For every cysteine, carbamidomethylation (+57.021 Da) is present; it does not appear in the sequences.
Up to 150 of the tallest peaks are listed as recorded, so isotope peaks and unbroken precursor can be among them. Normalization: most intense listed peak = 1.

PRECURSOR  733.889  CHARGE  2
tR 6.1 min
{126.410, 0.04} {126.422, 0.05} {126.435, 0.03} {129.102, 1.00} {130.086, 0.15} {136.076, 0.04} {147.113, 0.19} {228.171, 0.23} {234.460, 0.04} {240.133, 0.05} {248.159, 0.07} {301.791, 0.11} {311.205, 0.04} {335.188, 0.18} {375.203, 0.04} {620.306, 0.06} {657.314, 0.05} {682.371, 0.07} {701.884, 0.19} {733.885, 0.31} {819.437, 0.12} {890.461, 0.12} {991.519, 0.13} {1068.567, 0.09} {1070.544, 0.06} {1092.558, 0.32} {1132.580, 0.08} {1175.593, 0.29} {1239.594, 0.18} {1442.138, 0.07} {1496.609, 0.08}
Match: VKM[+15.9949]TTAHYAISTK
Certainty: very high
Runners-up: nothing close
PTMs: oxidation on M3
Matched intensity: 85%
Taxon: Sordaria macrospora
Observed mass: 1465.763 Da
Order taken from the database: V1-K2, Y8-I10
What each peak is: y1 = 147.113 | y2 = 248.159 | y3 = 335.188 | y6 = 682.371 | y7 = 819.437 | y8 = 890.461 | y9 = 991.519 | y10 = 1092.558 | y11 = 1239.594 | y11^2+ = 620.306 | b2 = 228.171 | b3 = 375.203 | b10 = 1132.580 | y1-H2O = 129.102 | y1-NH3 = 130.086 | y11-CH4SO = 1175.593 | b3-CH4SO = 311.205 | parent-CH4SO^2+ = 701.884 | parent^2+ = 733.885 | Y immonium = 136.076

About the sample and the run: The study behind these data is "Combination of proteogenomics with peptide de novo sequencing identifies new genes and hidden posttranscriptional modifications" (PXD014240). The sample was sourced from Sordaria macrospora. Experimental condition: strain: R19027 (wild type); genotype: wild type; genome: PRJNA391581; material: mycelium; time: 7 days; medium: BMM liquid medium; method: trypsin digestion, pH 8. The proteins were cleaved with trypsin.